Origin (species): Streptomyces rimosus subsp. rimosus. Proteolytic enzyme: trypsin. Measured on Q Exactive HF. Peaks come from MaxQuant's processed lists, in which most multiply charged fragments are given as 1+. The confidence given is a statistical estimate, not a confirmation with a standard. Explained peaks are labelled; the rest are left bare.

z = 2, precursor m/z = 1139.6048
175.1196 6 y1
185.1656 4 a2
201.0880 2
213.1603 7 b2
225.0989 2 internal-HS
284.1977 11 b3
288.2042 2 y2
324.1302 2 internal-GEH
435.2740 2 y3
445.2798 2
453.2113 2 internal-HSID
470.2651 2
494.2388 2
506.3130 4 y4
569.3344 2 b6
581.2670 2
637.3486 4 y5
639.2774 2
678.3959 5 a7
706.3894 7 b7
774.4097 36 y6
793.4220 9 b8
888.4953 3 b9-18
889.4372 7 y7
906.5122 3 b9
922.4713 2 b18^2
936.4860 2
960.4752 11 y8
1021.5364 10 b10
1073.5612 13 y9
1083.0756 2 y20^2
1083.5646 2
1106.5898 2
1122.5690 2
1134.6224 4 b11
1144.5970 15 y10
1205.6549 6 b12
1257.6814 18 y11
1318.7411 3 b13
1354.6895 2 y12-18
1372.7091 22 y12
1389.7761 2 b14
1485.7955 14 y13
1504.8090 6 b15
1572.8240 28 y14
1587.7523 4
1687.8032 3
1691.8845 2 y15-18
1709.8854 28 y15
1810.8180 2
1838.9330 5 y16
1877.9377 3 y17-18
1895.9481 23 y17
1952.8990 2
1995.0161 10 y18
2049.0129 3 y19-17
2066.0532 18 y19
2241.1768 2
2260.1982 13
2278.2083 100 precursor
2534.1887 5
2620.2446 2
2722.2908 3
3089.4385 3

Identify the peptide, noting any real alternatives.
IVAVGEHSIDLALADHMAFLR
Estimated probability: 99%
Alternatives: none close

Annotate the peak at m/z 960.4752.
Peak at m/z 960.4752, assigned y8: the last 8 residues (ADHMAFLR), charge 1+.

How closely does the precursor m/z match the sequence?
Using the theoretical m/z of 1139.6043, one obtains an error of +0.5 ppm.

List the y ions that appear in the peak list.
y1, y2, y3, y4, y5, y6, y7, y8, y9, y10, y11, y12, y13, y14, y15, y16, y17, y18, y19 and y20.

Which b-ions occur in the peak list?
b2, b3, b6, b7, b8, b9, b10, b11, b12, b13, b14, b15 and b18.